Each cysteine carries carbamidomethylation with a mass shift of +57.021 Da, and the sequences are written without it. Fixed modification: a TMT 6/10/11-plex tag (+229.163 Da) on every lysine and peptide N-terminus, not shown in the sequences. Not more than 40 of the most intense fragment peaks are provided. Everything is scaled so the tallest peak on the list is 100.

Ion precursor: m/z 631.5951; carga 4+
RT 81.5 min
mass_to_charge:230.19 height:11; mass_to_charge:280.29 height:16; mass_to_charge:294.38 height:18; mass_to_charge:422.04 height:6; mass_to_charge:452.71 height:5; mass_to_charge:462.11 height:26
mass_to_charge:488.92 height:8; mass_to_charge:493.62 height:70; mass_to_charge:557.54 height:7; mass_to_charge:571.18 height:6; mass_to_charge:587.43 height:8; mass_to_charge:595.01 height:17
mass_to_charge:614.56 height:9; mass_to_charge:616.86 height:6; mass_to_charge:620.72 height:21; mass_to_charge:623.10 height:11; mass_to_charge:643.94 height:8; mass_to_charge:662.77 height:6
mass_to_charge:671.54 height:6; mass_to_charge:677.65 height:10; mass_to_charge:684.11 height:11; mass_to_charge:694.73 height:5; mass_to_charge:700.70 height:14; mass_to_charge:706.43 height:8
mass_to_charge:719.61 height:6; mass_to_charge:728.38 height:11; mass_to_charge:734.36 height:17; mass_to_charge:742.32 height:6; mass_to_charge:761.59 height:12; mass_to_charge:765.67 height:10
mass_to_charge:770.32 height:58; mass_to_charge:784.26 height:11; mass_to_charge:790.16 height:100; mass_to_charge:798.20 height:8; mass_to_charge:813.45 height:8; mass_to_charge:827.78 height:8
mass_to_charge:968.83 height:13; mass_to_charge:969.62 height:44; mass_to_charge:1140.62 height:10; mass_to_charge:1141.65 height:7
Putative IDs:
1. KPSVDQNRPMVAFTSTMR [99%]
Mods: only the fixed ones
Molecular formula: C103[13C]8H185N29[15N]2O31S2
Monoisotopic mass: 2522.3503 Da
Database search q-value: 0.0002
Measured neutral mass: 2522.351 Da
Fragment assignments:
742.32  y6
813.45  y7 +A
1140.62  y10 +PMV
770.32  y13²⁺ +QNR
827.78  y14²⁺ +D
968.83  y17²⁺ +PSV
587.43  b1 +K
294.38  b1²⁺
493.62  b5²⁺
557.54  b6²⁺ +Q
614.56  b7²⁺ +N
677.65  b14³⁺
595.01  y5 or b12³⁺
1141.65  y10 isotope

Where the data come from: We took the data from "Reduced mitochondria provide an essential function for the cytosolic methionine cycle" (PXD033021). The sample was obtained from Paratrimastix pyriformis. Sample conditions: material: cells; tmt channels: differential centrifugation subcellular fractions (LOPIT). Peptides were generated by digestion with trypsin. These are CID spectra acquired on Orbitrap Fusion. Fragment masses are of low resolution, good to about 0.5 m/z.